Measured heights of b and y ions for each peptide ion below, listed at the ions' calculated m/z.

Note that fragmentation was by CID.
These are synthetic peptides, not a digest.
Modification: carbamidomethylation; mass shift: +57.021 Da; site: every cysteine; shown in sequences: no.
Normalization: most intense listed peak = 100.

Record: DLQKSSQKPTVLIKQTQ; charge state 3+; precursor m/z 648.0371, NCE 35
1. 229.12   20 (b2)
2. 243.14   1 (b4++)
3. 248.12   7 (y2)
4. 286.66   1 (b5++)
5. 309.18   2 (y5++)
6. 330.17   1 (b6++)
7. 357.18   25 (b3)
8. 376.18   7 (y3)
9. 394.20   1 (b7++)
10. 415.26   1 (y7++)
11. 458.25   6 (b8++)
12. 485.27   11 (b4)
13. 504.28   37 (y4)
14. 506.77   25 (b9++)
15. 514.31   58 (y9++)
16. 557.30   10 (b10++)
17. 572.30   30 (b5)
18. 578.36   18 (y10++)
19. 606.83   22 (b11++)
20. 617.36   56 (y5)
21. 659.34   12 (b6)
22. 663.37   21 (b12++)
23. 685.90   18 (y12++)
24. 719.92   99 (b13++)
25. 729.42   100 (y13++)
26. 730.45   58 (y6)
27. 783.96   51 (b14++)
28. 787.39   58 (b7)
29. 793.47   56 (y14++)
30. 829.51   30 (y7)
31. 847.99   68 (b15++)
32. 857.50   26 (y15++)
33. 898.52   79 (b16++)
34. 915.49   93 (b8)
35. 930.56   12 (y8)
36. 1027.61   54 (y9)
37. 1113.59   1 (b10)
38. 1155.71   2 (y10)
39. 1212.66   2 (b11)
40. 1283.77   1 (y11)
41. 1325.74   2 (b12)
42. 1370.80   1 (y12)
43. 1438.83   1 (b13)
44. 1457.83   1 (y13)

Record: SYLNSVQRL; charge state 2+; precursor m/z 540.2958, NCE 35
1. 251.10   63 (b2)
2. 258.17   1 (y4++)
3. 288.20   43 (y2)
4. 301.68   1 (y5++)
5. 358.71   1 (y6++)
6. 364.19   35 (b3)
7. 415.25   47 (y7++)
8. 416.26   75 (y3)
9. 474.75   100 (b8++)
10. 478.23   20 (b4)
11. 496.78   7 (y8++)
12. 515.33   37 (y4)
13. 565.26   13 (b5)
14. 602.36   53 (y5)
15. 664.33   19 (b6)
16. 716.40   100 (y6)
17. 792.39   15 (b7)
18. 829.49   72 (y7)
19. 948.49   6 (b8)
20. 992.55   1 (y8)

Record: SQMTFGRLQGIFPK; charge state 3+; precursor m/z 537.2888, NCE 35
1. 216.10   13 (b2)
2. 244.17   1 (y2)
3. 281.17   1 (y5++)
4. 345.20   1 (y6++)
5. 347.14   3 (b3)
6. 391.23   2 (y3)
7. 404.69   1 (b7++)
8. 448.19   3 (b4)
9. 461.23   1 (b8++)
10. 479.80   1 (y8++)
11. 504.32   1 (y4)
12. 508.31   11 (y9++)
13. 525.26   15 (b9++)
14. 561.34   3 (y5)
15. 581.84   7 (y10++)
16. 595.25   1 (b5)
17. 610.32   1 (b11++)
18. 632.36   18 (y11++)
19. 652.28   1 (b6)
20. 683.85   2 (b12++)
21. 689.40   11 (y6)
22. 697.88   100 (y12++)
23. 732.38   1 (b13++)
24. 761.91   1 (y13++)
25. 802.48   1 (y7)
26. 808.38   1 (b7)
27. 921.46   1 (b8)
28. 958.58   1 (y8)
29. 1015.60   1 (y9)
30. 1049.52   1 (b9)
31. 1106.54   1 (b10)
32. 1366.69   1 (b12)

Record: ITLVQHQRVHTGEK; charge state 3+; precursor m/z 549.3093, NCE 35
1. 167.09   1 (y3++)
2. 215.14   6 (b2)
3. 276.16   1 (y2)
4. 286.15   1 (y5++)
5. 328.22   1 (b3)
6. 333.18   1 (y3)
7. 335.68   1 (y6++)
8. 413.73   2 (y7++)
9. 427.29   2 (b4)
10. 434.22   3 (y4)
11. 477.76   1 (y8++)
12. 488.79   2 (b8++)
13. 555.35   1 (b5)
14. 571.28   1 (y5)
15. 606.85   2 (b10++)
16. 610.32   18 (y10++)
17. 657.38   1 (b11++)
18. 659.85   34 (y11++)
19. 670.35   1 (y6)
20. 685.89   2 (b12++)
21. 692.41   2 (b6)
22. 716.39   100 (y12++)
23. 750.41   16 (b13++)
24. 766.92   47 (y13++)
25. 820.47   1 (b7)
26. 826.45   1 (y7)
27. 954.51   1 (y8)
28. 976.57   1 (b8)
29. 1075.64   1 (b9)
30. 1091.57   1 (y9)
31. 1370.77   1 (b12)

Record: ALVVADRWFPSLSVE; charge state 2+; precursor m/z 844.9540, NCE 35
1. 247.13   1 (y2)
2. 284.20   1 (b3)
3. 334.16   4 (y3)
4. 363.22   1 (b7++)
5. 383.27   1 (b4)
6. 447.24   1 (y4)
7. 454.30   1 (b5)
8. 456.26   1 (b8++)
9. 529.79   1 (b9++)
10. 534.28   1 (y5)
11. 560.79   1 (y9++)
12. 569.33   1 (b6)
13. 578.32   1 (b10++)
14. 618.31   1 (y10++)
15. 621.84   1 (b11++)
16. 631.33   65 (y6)
17. 678.38   6 (b12++)
18. 721.89   8 (b13++)
19. 725.43   2 (b7)
20. 752.89   1 (y13++)
21. 771.43   2 (b14++)
22. 778.40   10 (y7)
23. 809.44   1 (y14++)
24. 911.51   12 (b8)
25. 964.48   2 (y8)
26. 1058.58   100 (b9)
27. 1120.58   1 (y9)
28. 1155.63   1 (b10)
29. 1235.61   1 (y10)
30. 1242.66   2 (b11)
31. 1306.64   1 (y11)
32. 1355.75   21 (b12)
33. 1405.71   1 (y12)
34. 1442.78   4 (b13)
35. 1504.78   1 (y13)
36. 1541.85   1 (b14)

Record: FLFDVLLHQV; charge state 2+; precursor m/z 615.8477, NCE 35
1. 246.14   2 (y2)
2. 261.16   35 (b2)
3. 383.20   27 (y3)
4. 408.23   11 (b3)
5. 412.24   1 (y7++)
6. 485.77   67 (y8++)
7. 493.28   4 (b8++)
8. 496.29   18 (y4)
9. 523.26   12 (b4)
10. 542.31   15 (y9++)
11. 557.31   52 (b9++)
12. 609.37   32 (y5)
13. 622.32   2 (b5)
14. 708.44   12 (y6)
15. 735.41   13 (b6)
16. 823.47   55 (y7)
17. 848.49   15 (b7)
18. 970.54   100 (y8)
19. 985.55   6 (b8)
20. 1083.62   3 (y9)
21. 1113.61   3 (b9)

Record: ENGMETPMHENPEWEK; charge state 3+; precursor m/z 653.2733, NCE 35
1. 244.09   3 (b2)
2. 276.16   2 (y2)
3. 296.14   2 (y4++)
4. 301.11   2 (b3)
5. 344.67   2 (y5++)
6. 432.15   2 (b4)
7. 462.23   5 (y3)
8. 466.21   2 (y7++)
9. 514.20   3 (b9++)
10. 534.74   20 (y8++)
11. 561.20   2 (b5)
12. 591.28   3 (y4)
13. 600.26   9 (y9++)
14. 635.74   82 (b11++)
15. 648.79   1 (y10++)
16. 662.24   1 (b6)
17. 684.27   1 (b12++)
18. 688.33   12 (y5)
19. 699.31   100 (y11++)
20. 759.30   1 (b7)
21. 763.83   80 (y12++)
22. 802.37   6 (y6)
23. 829.35   17 (y13++)
24. 857.86   19 (y14++)
25. 890.34   1 (b8)
26. 906.35   4 (b15++)
27. 914.89   2 (y15++)
28. 931.42   5 (y7)
29. 1027.40   1 (b9)
30. 1068.47   2 (y8)
31. 1199.52   1 (y9)
32. 1270.48   1 (b11)
33. 1296.57   1 (y10)

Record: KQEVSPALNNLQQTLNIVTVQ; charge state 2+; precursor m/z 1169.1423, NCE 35
1. 347.19   2 (y3)
2. 386.20   2 (b3)
3. 446.26   7 (y4)
4. 485.27   17 (b4)
5. 541.29   3 (b10++)
6. 559.34   3 (y5)
7. 572.30   24 (b5)
8. 669.36   2 (b6)
9. 673.39   5 (y6)
10. 740.39   9 (b7)
11. 776.41   1 (b14++)
12. 786.47   2 (y7)
13. 853.48   24 (b8)
14. 887.52   2 (y8)
15. 889.97   5 (b16++)
16. 946.52   37 (b17++)
17. 967.52   17 (b9)
18. 996.05   53 (b18++)
19. 1015.58   10 (y9)
20. 1081.56   11 (b10)
21. 1096.11   100 (b20++)
22. 1143.64   9 (y10)
23. 1194.65   17 (b11)
24. 1256.72   2 (y11)
25. 1322.71   21 (b12)
26. 1370.76   1 (y12)
27. 1450.76   14 (b13)
28. 1484.81   3 (y13)
29. 1551.81   8 (b14)
30. 1597.89   2 (y14)
31. 1664.90   19 (b15)
32. 1668.93   1 (y15)
33. 1765.98   10 (y16)
34. 1778.94   5 (b16)
35. 1853.01   9 (y17)
36. 1892.02   15 (b17)
37. 1952.08   1 (y18)
38. 1991.09   11 (b18)

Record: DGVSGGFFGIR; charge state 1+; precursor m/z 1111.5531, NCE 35
1. 345.22   1 (y3)
2. 359.16   1 (b4)
3. 416.18   1 (b5)
4. 473.20   1 (b6)
5. 492.29   1 (y4)
6. 620.27   1 (b7)
7. 639.36   1 (y5)
8. 696.38   1 (y6)
9. 753.40   2 (y7)
10. 767.34   1 (b8)
11. 824.36   1 (b9)
12. 840.44   1 (y8)
13. 937.44   1 (b10)
14. 939.50   1 (y9)
15. 996.53   100 (y10)

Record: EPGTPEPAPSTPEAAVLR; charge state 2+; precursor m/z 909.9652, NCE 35
1. 288.20   1 (y2)
2. 385.17   2 (b4)
3. 387.27   2 (y3)
4. 458.31   2 (y4)
5. 482.22   1 (b5)
6. 520.79   5 (y10++)
7. 529.35   2 (y5)
8. 556.31   1 (y11++)
9. 604.84   8 (y12++)
10. 611.27   2 (b6)
11. 669.36   1 (y13++)
12. 717.88   31 (y14++)
13. 755.44   15 (y7)
14. 768.41   2 (y15++)
15. 779.36   2 (b8)
16. 796.92   3 (y16++)
17. 845.44   2 (y17++)
18. 856.49   4 (y8)
19. 876.41   1 (b9)
20. 943.52   3 (y9)
21. 963.44   1 (b10)
22. 1040.57   48 (y10)
23. 1064.49   1 (b11)
24. 1111.61   3 (y11)
25. 1208.66   100 (y12)
26. 1290.58   1 (b13)
27. 1337.71   1 (y13)
28. 1432.66   1 (b15)
29. 1434.76   23 (y14)
30. 1531.73   1 (b16)
31. 1535.81   1 (y15)
32. 1592.83   1 (y16)
33. 1644.81   1 (b17)

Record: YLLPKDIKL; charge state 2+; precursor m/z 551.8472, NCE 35
1. 260.20   9 (y2)
2. 277.15   74 (b2)
3. 308.71   1 (y5++)
4. 357.23   3 (y6++)
5. 373.28   85 (y3)
6. 390.24   20 (b3)
7. 413.77   36 (y7++)
8. 422.25   1 (b7++)
9. 470.32   5 (y8++)
10. 486.30   16 (b8++)
11. 487.29   8 (b4)
12. 488.31   2 (y4)
13. 615.39   1 (b5)
14. 616.40   2 (y5)
15. 713.46   94 (y6)
16. 730.41   100 (b6)
17. 826.54   38 (y7)
18. 843.50   17 (b7)
19. 939.62   2 (y8)
20. 971.59   6 (b8)

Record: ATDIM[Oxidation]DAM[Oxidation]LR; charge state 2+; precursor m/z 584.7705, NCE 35
1. 173.09   1 (b2)
2. 175.12   4 (y1)
3. 288.12   29 (b3)
4. 288.20   29 (y2)
5. 311.15   1 (y5++)
6. 384.67   7 (y6++)
7. 401.20   15 (b4)
8. 435.24   20 (y3)
9. 441.21   13 (y7++)
10. 498.73   35 (y8++)
11. 506.28   20 (y4)
12. 548.24   18 (b5)
13. 549.25   12 (y9++)
14. 621.30   51 (y5)
15. 663.27   8 (b6)
16. 734.30   6 (b7)
17. 768.34   100 (y6)
18. 881.34   21 (b8)
19. 881.42   21 (y7)
20. 994.42   9 (b9)
21. 996.45   23 (y8)
22. 1097.50   1 (y9)